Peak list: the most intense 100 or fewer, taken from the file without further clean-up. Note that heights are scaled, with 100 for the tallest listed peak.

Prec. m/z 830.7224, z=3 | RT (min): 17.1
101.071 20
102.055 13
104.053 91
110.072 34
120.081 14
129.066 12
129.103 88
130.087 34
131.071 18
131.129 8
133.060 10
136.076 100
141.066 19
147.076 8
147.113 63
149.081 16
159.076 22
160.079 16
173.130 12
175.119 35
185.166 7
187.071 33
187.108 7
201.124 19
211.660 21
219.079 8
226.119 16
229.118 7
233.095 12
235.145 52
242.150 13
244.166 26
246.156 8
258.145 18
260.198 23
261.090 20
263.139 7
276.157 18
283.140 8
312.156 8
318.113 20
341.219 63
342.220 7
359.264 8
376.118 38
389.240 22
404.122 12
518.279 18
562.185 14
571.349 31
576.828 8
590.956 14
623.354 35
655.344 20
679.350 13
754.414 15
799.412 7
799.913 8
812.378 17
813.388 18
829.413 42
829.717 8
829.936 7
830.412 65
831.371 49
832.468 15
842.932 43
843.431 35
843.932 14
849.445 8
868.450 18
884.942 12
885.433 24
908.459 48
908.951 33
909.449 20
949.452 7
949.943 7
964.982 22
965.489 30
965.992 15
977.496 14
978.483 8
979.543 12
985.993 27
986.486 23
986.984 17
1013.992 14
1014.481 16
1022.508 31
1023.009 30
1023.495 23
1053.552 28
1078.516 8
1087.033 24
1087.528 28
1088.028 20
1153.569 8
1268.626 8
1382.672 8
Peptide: ADMEDLMSSKDDVGKNVHELEK (confidence 99%)
PTMs: none; Elemental formula: C102H168N28O40S2; Calculated monoisotopic mass: 2489.1414 Da; Error: +1.6 ppm; Matched intensity: 45%; Bonds covered: 17 of 21; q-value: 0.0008; Neutral mass: 2489.145 Da
Peak assignments:
ion	m/z
immonium E	102.055
immonium M	104.053
immonium H	110.072
y1-H2O	129.103
y1-NH3	130.087
y1	147.113
a2	159.076
b2	187.071
y2-H2O	258.145
y2	276.157
b3	318.113
DME internal	376.118
y3	389.240
y4	518.279
b5	562.185
y10^2	576.828
y5	655.344
y6	754.414
y14^2	799.412
y14^2 M+1	799.913
y15^2	842.932
y15^2 M+1	843.431
y15^2 M+2	843.932
y7	868.450
y16^2	908.459
y17^2	964.982
y17^2 M+1	965.489
y17^2 M+2	965.992
y8-NH3	979.543
y18-NH3^2	1013.992
y18^2	1022.508
y18^2 M+1	1023.009
y9	1053.552
y19-NH3^2	1078.516
y19^2	1087.033
y19^2 M+1	1087.528
y19^2 M+2	1088.028
y12	1382.672

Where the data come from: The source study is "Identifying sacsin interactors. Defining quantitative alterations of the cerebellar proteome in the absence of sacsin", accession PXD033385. Organisms in this study: Homo sapiens and Mus musculus. Conditions of this sample: strain: SH-SY5Y; material: SH-SY5Y cells differentiated into neurons; genotype: SACS knockout; treatment: anti-sacsin immunoprecipitation; extract: sacsin immunoprecipitation eluate; method: Q Exactive HF. The digesting enzyme was trypsin. Which fragmentation method? HCD.